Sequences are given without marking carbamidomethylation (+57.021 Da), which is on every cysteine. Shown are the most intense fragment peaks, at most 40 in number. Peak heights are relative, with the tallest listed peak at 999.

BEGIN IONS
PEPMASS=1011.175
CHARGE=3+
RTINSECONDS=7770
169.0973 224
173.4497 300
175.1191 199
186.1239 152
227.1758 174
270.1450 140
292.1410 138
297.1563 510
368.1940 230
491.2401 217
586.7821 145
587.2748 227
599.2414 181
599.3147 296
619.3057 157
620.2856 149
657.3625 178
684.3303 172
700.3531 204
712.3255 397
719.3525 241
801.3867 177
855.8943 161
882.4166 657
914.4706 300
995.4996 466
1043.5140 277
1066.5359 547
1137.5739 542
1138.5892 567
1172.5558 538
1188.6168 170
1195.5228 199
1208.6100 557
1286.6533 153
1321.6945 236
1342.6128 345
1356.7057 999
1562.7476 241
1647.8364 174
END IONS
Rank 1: NTDRNLSIEEIGYGIPATSTEILSYFK, 90%
Chemical formula: C135H211N33O46
Calculated mass: 3030.5186 Da
Explained intensity: 27%
Bonds covered: 8 of 26
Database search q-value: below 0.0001
Protein: Peptidase S8/S53 domain-containing protein (HMPREF0397_1075, D5RCZ0)
Position in protein: 370-396
Peak identities: 270.1450 = int(PAT), 586.7821 = b10 2+, 657.3625 = y5, 801.3867 = b7, 914.4706 = b8, 1043.5140 = b9, 1172.5558 = b10, 1188.6168 = y10, 1356.7057 = y12, 1562.7476 = b14

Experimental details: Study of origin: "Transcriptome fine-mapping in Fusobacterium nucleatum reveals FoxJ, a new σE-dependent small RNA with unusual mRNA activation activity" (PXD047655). The sample was obtained from Fusobacterium nucleatum subsp. nucleatum ATCC 23726. Sample details: strain: ATCC 23726; material: cells; genome: NZ_CP028109.1. The protein sample was treated with trypsin for digestion. The measurements used Orbitrap Fusion as the mass spectrometer and HCD for fragmentation.